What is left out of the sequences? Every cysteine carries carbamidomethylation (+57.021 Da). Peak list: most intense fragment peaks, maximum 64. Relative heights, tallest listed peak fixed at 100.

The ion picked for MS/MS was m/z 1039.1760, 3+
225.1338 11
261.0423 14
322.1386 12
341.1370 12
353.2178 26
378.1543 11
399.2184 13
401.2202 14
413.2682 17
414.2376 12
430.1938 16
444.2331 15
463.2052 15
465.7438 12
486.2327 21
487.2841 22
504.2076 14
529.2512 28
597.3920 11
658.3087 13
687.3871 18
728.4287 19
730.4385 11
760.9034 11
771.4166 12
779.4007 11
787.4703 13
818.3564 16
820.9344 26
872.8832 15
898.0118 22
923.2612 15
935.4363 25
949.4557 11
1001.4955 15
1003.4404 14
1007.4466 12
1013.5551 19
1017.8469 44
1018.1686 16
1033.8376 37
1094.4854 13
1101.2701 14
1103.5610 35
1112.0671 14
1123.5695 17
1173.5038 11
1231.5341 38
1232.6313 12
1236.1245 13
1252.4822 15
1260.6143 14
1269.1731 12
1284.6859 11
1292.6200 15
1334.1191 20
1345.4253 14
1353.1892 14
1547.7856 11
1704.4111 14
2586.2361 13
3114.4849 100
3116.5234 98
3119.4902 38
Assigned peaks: 1007.4466 [y8], 1094.4854 [y9 +S], 1231.5341 [y10 +H], 430.1938 [b5], 529.2512 [b6 +V], 658.3087 [b7 +E], 820.9344 [b15²⁺], 1232.6313 [b22²⁺]
Top candidate: DAATAVEQEKEILLEMIHSIQNSQDM(ox)R, 90%
Error: +3.2 ppm
Cleavages seen: 8 of 26
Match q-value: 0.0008
From protein: BAG family molecular chaperone regulator 2 (Bag2, Q91YN9)
Position in protein: 44-70
Precursor neutral mass: 3114.506 Da
Order not fixed by the main ion series: D1-A5, Q8-E15, M16-I17, I20-N22, S23-R27

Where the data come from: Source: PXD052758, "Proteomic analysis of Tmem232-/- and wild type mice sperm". The sample comes from Mus musculus. The sample: material: sperm from caudal epididymis; time: 8 weeks old; multiplexed genotypes: Tmem232 knockout and wild type. Digestion: trypsin. Measurements were performed with timsTOF Pro as the instrument. Where isotope peaks gave a fragment's charge, it was converted to its singly charged m/z.